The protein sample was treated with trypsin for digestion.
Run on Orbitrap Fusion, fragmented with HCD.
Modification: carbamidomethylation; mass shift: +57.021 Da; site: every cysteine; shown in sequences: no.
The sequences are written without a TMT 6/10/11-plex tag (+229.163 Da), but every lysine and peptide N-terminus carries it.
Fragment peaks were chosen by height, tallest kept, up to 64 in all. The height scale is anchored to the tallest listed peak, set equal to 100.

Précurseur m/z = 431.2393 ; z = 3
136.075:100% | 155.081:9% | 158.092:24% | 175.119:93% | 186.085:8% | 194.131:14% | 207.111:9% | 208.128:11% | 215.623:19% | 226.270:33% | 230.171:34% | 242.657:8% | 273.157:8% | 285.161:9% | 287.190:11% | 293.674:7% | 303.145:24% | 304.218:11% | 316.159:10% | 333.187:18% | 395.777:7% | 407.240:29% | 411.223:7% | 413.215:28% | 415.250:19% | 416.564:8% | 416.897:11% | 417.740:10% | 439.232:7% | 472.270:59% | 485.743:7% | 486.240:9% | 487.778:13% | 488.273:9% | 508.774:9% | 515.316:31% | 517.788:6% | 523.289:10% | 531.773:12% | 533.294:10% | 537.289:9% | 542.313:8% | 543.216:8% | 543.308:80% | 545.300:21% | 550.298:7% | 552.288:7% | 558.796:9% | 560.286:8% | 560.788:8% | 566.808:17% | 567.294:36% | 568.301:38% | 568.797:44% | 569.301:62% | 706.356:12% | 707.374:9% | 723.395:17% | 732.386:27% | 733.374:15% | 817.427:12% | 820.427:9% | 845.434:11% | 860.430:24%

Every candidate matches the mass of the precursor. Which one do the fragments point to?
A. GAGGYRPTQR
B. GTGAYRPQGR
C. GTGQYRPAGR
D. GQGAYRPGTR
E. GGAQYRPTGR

D, which is GQGAYRPGTR. Matched fragment ions of the b and y series: 6 for A, 2 for B, 2 for C, 11 for D and 8 for E.

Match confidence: confident, 99%
Explained peaks:
136.075	imm Y
155.081	int. PG
158.092	y1-NH3
175.119	y1
186.085	int. QG
207.111	y4-NH3++
215.623	y4++
230.171	intact tag
285.161	y5-NH3++
287.190	b1
293.674	y5++
316.159	y3-NH3
333.187	y3
413.215	y4-NH3
415.250	b2
439.232	y8++
472.270	b3
508.774	b8++
515.316	a4
543.308	b4
550.298	b9-H2O++
732.386	y6-NH3
820.427	y7
845.434	b6-NH3
860.430	y8-NH3